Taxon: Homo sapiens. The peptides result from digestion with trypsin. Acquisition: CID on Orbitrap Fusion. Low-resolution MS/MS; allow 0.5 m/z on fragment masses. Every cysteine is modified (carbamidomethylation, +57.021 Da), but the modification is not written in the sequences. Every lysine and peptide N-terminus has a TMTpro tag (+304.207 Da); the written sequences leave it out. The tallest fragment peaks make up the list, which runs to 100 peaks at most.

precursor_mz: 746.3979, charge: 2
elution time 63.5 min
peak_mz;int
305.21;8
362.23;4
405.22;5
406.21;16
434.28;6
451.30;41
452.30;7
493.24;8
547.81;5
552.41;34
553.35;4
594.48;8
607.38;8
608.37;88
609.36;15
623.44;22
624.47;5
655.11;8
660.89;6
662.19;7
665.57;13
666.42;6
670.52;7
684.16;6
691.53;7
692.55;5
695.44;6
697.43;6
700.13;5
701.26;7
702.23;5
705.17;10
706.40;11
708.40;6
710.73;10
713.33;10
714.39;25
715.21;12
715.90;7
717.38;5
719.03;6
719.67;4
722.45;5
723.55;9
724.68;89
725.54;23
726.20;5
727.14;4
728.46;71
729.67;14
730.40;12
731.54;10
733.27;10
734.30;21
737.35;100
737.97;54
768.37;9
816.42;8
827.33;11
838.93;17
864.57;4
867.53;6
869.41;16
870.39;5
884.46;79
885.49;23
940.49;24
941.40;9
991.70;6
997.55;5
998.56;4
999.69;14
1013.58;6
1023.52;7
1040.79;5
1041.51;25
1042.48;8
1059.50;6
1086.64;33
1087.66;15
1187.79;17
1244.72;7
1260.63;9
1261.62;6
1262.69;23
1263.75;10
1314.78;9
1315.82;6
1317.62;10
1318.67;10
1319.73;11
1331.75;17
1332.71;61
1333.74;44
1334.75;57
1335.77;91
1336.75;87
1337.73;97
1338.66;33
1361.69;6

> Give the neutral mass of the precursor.
1490.781 Da, i.e. (m/z − 1.00728) × 2.

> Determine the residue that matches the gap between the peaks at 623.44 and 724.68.
The step is 101.24; threonine (T) has residue mass 101.05 and matches it.

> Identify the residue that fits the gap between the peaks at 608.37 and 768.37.
It works out to 160.00, which fits cysteine (C) with carbamidomethylation (residue mass 160.03).

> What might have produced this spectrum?
TSDCTATK
Confidence in the match: very high
Lower-ranked matches: none close

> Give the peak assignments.
406.21 b1, 451.30 y1, 452.30 y1 isotope, 493.24 b2, 552.41 y2, 553.35 y2 isotope, 608.37 b3, 609.36 b3 isotope, 623.44 y3, 624.47 y3 isotope, 724.68 y4, 725.54 y4 isotope, 737.35 p-H2O++, 768.37 b4, 867.53 y5-NH3, 869.41 b5, 870.39 b5 isotope, 884.46 y5, 885.49 y5 isotope, 940.49 b6, 941.40 b6 isotope, 999.69 y6, 1023.52 b7-H2O, 1041.51 b7, 1042.48 b7 isotope, 1086.64 y7, 1087.66 y7 isotope